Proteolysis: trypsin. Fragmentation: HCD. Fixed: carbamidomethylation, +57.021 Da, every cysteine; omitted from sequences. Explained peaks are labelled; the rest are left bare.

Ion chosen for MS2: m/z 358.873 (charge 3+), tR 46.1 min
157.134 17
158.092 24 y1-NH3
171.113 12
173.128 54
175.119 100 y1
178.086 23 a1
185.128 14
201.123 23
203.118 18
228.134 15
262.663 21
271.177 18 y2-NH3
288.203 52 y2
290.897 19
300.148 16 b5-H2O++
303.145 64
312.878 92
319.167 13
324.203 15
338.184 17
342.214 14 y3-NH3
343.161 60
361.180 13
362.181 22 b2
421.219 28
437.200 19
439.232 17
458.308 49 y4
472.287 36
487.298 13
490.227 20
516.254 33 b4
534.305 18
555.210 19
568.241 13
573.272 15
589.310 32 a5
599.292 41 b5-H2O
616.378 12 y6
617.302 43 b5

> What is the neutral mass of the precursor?
Neutral mass = 3 × (m/z − 1.00728) = 1073.597 Da.

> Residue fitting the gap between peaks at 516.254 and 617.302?
The residue matching the gap of 101.048 is threonine (T), residue mass 101.048.

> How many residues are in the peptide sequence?
Residue count: 9.

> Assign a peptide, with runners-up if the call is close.
[Acetyl]-YRPGTVALR
Confidence: 0.99
Other candidates: none